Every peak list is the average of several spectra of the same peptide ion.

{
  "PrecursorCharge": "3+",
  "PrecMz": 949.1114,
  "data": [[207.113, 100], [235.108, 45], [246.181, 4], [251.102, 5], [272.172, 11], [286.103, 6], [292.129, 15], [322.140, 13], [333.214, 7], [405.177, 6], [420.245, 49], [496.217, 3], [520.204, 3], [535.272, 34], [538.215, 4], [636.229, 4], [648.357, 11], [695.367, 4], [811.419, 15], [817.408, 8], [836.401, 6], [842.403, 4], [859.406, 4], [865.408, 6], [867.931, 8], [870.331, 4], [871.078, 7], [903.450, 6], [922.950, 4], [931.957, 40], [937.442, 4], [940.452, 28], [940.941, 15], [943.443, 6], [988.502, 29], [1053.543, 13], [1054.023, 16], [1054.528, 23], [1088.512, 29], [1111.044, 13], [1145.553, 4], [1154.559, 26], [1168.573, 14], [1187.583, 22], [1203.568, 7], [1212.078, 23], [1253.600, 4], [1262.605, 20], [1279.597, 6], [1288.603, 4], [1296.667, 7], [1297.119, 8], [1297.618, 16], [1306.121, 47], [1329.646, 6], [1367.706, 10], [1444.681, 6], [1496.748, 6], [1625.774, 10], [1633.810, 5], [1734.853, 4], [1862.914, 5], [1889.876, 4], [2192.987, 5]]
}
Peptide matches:
- AYSTDSNMLGATHEAKDLEYLN[+0.9840]SSVK, 99%
Modifications: deamidation on N22; Theoretical neutral mass: 2844.3124 Da; Bonds covered: 22 of 25; From protein: Argininosuccinate synthase (argG, P0A6E4); Taxon: Escherichia coli; Residues the ladder does not order: A1-Y2, L18-E19, V25-K26
Annotation:
ion	m/z
y2	246.181
y3	333.214
y4	420.245
y5	535.272
y6	648.357
y7	811.419
y9	1053.543
y10	1168.573
y11	1296.667
y12	1367.706
y13	1496.748
y14	1633.810
y14²⁺	817.408
y15	1734.853
y15²⁺	867.931
y16²⁺	903.450
y17	1862.914
y17²⁺	931.957
y18²⁺	988.502
y19²⁺	1054.023
y20²⁺	1111.044
y21²⁺	1154.559
y22²⁺	1212.078
y23²⁺	1262.605
y24²⁺	1306.121
y24³⁺	871.078
b2	235.108
b3	322.140
b5	538.215
b8	870.331
y17-H2O²⁺	922.950
y21-H2O²⁺	1145.553
y22-NH3²⁺	1203.568
y23-H2O²⁺	1253.600
y24-H2O²⁺	1297.119
b4-H2O	405.177
b5-H2O	520.204
a2	207.113
prec-NH3³⁺	943.443
internal YS	251.102
y19²⁺ 13C	1054.528
y24-H2O²⁺ 13C	1297.618

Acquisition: Species of origin: Escherichia coli. Fragmentation | HCD.